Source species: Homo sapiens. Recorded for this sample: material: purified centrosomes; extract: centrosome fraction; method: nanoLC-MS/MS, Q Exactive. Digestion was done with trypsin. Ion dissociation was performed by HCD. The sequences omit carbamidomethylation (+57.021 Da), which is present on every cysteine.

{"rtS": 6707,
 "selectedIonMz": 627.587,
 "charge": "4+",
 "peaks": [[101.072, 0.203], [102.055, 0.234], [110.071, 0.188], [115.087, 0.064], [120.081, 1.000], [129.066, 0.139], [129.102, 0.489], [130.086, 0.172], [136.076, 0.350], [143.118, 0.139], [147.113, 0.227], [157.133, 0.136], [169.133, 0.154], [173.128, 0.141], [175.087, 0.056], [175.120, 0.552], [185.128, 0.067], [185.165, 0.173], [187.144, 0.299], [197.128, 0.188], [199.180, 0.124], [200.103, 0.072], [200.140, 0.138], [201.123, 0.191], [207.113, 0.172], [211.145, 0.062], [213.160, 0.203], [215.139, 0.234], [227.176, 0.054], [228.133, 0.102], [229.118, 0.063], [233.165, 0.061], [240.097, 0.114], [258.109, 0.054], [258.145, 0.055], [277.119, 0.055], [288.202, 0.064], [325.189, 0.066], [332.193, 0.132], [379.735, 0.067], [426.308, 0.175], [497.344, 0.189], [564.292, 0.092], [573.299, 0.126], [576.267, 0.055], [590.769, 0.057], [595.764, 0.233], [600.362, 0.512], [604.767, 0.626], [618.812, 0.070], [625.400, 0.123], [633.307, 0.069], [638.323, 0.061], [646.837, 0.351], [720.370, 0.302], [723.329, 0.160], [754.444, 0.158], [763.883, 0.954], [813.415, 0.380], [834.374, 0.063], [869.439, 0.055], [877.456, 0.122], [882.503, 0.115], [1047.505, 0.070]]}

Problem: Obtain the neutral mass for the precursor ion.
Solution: The m/z less the proton mass (1.00728), all multiplied by 4, is 2506.319 Da.

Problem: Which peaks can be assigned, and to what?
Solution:
mz,ion
120.081,imm(F)
763.883,y12^2
175.120,y1
813.415,y13^2
646.837,y10^2
720.370,y11^2
102.055,imm(E)
101.072,imm(Q)
201.123,int LS
497.344,b5
426.308,b4
754.444,b7
173.128,int LS-CO
200.140,b2
157.133,int AL-CO
573.299,y9^2
199.180,int LL-CO
625.400,b6
877.456,y14^2
882.503,b8
240.097,int QE-H2O
228.133,int QV
564.292,y9-H2O^2
200.103,int AQ
379.735,y6^2
185.128,int AL
638.323,y10-NH3^2
277.119,int FE
227.176,int LL
258.109,int QE

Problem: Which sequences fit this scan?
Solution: KALLAQEQVSFFEEERNILSR, probability 0.99

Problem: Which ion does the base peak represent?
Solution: The m/z 120.081 peak is imm(F), meaning the immonium ion of phenylalanine.